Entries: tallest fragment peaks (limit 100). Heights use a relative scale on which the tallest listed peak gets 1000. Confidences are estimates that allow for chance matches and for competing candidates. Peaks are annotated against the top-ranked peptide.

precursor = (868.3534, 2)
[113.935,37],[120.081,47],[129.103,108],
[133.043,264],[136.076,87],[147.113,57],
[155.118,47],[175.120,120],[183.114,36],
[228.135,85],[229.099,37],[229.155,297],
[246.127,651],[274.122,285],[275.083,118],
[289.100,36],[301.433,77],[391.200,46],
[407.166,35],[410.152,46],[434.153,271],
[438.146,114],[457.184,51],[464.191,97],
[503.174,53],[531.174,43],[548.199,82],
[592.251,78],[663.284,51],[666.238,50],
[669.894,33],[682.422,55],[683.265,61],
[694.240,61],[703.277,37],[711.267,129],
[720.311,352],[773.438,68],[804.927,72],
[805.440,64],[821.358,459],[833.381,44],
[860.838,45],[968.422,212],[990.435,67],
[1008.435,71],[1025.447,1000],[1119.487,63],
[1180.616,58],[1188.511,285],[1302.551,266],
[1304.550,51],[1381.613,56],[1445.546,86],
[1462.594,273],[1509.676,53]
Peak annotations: 120.08 (immonium F), 133.04 (a1), 136.08 (immonium Y), 175.12 (y1), 246.13 (a2), 274.12 (b2), 275.08 (int. C(+57.02)N), 434.15 (b3), 438.15 (int. C(+57.02)NY), 464.19 (y3), 531.17 (b4-NH3), 548.20 (b4), 592.25 (y4), 663.28 (y5), 683.27 (a5), 694.24 (b5-NH3), 703.28 (y6-NH3), 711.27 (b5), 720.31 (y6), 821.36 (y7), 968.42 (y8), 1008.44 (y9-NH3), 1025.45 (y9), 1188.51 (y10), 1302.55 (y11), 1445.55 (y12-NH3), 1462.59 (y12)
Rank 1: C(+57.02)LC(+57.02)NYGFTGAQC(+57.02)ER (0.99)
Chemical formula: C70H106N22O24S3 | Cleavages seen: 11 of 13 | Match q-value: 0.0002 | Protein match: Fibrillin-1 (fbn1, A0AC58HW06) | Observed mass: 1734.692 Da | Order not shown by the fragments: C1-L2, C12-E13

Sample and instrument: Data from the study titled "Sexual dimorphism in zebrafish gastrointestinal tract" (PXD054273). Organism: Danio rerio. The sample: material: gastrointestinal tract. The proteins were cleaved with trypsin. How were the spectra acquired? On Q Exactive HF, using HCD.